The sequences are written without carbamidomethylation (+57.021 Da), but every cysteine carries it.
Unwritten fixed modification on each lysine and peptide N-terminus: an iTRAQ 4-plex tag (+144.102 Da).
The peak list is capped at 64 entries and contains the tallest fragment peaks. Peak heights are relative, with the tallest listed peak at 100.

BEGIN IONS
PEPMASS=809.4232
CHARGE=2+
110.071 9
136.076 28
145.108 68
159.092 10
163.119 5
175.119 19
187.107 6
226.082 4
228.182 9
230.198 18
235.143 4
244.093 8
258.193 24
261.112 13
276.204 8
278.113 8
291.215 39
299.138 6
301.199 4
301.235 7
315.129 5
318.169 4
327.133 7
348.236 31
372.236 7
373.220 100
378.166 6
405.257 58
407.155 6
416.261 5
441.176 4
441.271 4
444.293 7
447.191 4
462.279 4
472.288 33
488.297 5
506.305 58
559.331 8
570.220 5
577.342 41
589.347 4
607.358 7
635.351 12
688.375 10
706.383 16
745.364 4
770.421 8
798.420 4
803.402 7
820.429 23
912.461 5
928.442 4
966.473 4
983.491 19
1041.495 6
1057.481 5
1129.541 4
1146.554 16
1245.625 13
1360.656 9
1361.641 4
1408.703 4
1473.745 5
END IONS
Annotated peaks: [(291.215, "y1 +K"), (348.236, "y2 +G"), (405.257, "y3 +G"), (506.305, "y4 +T"), (577.342, "y5 +A"), (706.383, "y6 +E"), (820.429, "y7 +N"), (983.491, "y8 +Y"), (1146.554, "y9 +Y"), (1245.625, "y10 +V"), (1360.656, "y11 +S[Formyl]"), (258.193, "b1 +I"), (373.220, "b2 +S[Formyl]"), (472.288, "b3 +V"), (635.351, "b4 +Y"), (798.420, "b5 +Y"), (912.461, "b6 +N"), (1041.495, "b7 +E"), (488.297, "y4-H2O"), (559.331, "y5-H2O"), (688.375, "y6-H2O"), (803.402, "y7-NH3"), (966.473, "y8-NH3"), (230.198, "a1"), (444.293, "a3"), (607.358, "a4"), (770.421, "a5"), (226.082, "int NE-H2O"), (244.093, "int NE"), (278.113, "int YN"), (299.138, "int YY-CO"), (315.129, "int NEA"), (327.133, "int YY"), (378.166, "int S[Formyl]VY"), (407.155, "int YNE"), (441.176, "int YYN"), (570.220, "int YYNE"), (136.076, "immonium Y"), (145.108, "intact tag")]
Possible sequences:
  IS[Formyl]VYYNEATGGK: 90%
Modifications: formylation on S2; Calculated monoisotopic mass: 1616.8290 Da; Error: +1.8 ppm; Protein: Tubulin beta-5 chain (Tubb5, P99024); Position in protein: 47-58; Order taken from the database: none

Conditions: Sample from Mus musculus. Proteolysis: trypsin. The instrument was Q Exactive.